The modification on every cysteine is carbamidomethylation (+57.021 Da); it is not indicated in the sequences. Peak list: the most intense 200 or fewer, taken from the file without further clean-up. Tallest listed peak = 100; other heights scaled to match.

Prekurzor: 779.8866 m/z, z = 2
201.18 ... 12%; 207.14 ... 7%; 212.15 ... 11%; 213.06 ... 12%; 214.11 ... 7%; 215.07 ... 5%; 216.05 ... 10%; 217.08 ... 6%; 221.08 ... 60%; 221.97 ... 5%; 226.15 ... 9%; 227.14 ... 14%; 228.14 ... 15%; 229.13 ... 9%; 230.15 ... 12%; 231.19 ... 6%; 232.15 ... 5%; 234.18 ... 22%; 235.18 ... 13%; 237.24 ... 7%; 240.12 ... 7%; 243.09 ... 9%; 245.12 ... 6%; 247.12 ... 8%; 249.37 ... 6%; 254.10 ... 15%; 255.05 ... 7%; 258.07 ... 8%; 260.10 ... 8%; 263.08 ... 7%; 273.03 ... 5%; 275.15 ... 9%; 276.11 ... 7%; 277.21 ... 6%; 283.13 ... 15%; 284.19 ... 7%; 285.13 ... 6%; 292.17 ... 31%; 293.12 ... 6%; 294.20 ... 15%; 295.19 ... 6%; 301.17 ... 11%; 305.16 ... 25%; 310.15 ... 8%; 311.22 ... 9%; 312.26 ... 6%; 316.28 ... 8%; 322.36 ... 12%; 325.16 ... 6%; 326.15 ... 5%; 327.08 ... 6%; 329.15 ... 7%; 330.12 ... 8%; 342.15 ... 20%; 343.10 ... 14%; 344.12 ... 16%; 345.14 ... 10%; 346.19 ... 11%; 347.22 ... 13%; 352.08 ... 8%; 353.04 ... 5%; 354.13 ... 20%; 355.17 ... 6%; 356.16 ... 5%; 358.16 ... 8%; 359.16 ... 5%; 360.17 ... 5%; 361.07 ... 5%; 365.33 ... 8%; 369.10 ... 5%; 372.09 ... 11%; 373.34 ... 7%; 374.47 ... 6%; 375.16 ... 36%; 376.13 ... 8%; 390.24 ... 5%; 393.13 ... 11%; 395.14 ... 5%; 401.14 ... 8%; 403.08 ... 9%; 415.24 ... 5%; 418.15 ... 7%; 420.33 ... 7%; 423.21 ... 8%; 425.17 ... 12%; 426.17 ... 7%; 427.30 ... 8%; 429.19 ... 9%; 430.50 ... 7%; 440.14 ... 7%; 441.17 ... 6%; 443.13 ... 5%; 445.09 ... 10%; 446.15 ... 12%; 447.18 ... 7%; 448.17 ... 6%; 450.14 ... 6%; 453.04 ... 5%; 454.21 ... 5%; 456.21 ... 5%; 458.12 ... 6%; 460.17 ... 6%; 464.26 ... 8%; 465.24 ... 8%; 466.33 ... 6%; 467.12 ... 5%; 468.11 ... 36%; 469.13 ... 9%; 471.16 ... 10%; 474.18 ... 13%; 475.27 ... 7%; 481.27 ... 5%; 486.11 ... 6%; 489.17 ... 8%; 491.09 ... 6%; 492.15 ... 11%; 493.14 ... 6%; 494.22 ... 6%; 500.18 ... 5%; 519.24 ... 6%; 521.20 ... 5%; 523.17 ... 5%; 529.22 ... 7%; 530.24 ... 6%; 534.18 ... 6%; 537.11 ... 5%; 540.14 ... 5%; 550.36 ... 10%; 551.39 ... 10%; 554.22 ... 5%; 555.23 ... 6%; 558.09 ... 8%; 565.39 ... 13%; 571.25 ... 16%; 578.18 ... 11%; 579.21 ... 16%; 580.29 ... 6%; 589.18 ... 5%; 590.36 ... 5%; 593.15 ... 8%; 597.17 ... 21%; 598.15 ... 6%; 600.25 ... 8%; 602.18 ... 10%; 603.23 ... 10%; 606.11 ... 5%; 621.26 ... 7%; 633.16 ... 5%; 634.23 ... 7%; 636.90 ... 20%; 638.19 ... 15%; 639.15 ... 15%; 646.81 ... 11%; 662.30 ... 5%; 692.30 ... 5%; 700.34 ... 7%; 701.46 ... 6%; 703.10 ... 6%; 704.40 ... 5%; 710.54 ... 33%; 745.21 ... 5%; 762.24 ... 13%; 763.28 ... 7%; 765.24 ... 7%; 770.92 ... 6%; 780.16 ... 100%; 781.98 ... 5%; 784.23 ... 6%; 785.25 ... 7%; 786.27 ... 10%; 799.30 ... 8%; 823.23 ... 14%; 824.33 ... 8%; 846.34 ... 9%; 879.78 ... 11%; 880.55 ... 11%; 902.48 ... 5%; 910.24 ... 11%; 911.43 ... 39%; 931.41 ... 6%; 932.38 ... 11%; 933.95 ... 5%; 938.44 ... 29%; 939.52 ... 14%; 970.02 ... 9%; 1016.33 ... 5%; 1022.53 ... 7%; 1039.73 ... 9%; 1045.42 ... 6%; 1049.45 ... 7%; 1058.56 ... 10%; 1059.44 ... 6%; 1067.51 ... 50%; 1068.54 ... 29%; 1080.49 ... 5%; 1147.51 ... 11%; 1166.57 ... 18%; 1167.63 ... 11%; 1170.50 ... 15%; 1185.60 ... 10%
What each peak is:
| m/z | ion |
|---|---|
| 234.18 | y2 +SK |
| 305.16 | y3 +A |
| 468.11 | y4 +Y |
| 597.17 | y5 +E |
| 710.54 | y6 +L |
| 938.44 | y8 +DI |
| 1067.51 | y9 +E |
| 1166.57 | y10 +V |
| 221.08 | b2 +YG |
| 292.17 | b3 +A |
| 393.13 | b4 +T |
| 492.15 | b5 +V |
| 621.26 | b6 +E |
| 375.16 | b4-H2O |
| 474.18 | b5-H2O |
| 464.26 | a5 |
| 770.92 | p-H2O^2 |
| 376.13 | b4-H2O 13C |
| 469.13 | y4 13C |
| 598.15 | y5 13C |
| 939.52 | y8 13C |
| 1068.54 | y9 13C |
| 1167.63 | y10 13C |
Likeliest peptide: YGATVEDILEYASK (prob. 99%)
Molecular formula: C70H107N15O25
Explained intensity: 24%
Cleavages seen: 10 of 13
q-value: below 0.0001
From protein: DNA repair protein RecN (recN, P17894)
Protein positions: 316-329
Precursor neutral mass: 1557.759 Da

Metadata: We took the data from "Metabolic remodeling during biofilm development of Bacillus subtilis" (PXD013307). Material from Bacillus subtilis subsp. subtilis NCIB 3610 = ATCC 6051 = DSM 10 was analysed. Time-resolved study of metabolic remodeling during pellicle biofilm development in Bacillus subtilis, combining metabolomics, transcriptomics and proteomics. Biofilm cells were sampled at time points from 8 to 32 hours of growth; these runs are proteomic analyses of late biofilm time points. Recorded for this sample: strain: NCIB 3610; material: pellicle biofilm cells; time: 32 h. Proteins were subjected to digestion with trypsin. Fragmentation used: HCD. Fragments were measured at unit resolution, so match them within 0.5 m/z.